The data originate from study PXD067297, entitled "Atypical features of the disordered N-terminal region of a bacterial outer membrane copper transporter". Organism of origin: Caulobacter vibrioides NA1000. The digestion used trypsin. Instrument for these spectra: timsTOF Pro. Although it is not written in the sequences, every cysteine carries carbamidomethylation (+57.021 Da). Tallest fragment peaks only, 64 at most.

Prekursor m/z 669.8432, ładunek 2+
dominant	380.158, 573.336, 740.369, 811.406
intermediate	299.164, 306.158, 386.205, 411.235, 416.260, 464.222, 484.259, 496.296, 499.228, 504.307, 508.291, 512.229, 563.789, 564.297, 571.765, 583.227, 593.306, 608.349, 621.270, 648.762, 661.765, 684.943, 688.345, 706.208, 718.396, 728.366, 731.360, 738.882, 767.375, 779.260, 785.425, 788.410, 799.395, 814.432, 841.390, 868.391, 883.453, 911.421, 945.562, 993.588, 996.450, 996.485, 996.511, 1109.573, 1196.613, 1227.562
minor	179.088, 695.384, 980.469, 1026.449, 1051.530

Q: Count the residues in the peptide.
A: Residues: 13.

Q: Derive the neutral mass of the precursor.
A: That works out to 1337.672 Da: (m/z − 1.00728) × 2.

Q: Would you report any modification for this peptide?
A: None.

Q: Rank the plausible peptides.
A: AASINAAFSTVMR (firm)

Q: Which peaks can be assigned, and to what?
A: 306.158: y(2) | 593.306: y(5) | 740.369: y(6) | 811.406: y(7) | 996.485: y(9) | 1109.573: y(10) | 1196.613: y(11) | 728.366: b(8)-H2O

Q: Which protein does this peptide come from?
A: DnaJ-like protein djlA (CCNA_02218, A0A0H3C8I2), residues 208 to 220.

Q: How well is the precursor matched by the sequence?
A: The calculated m/z comes out at 669.8454, for an error of -3.2 ppm.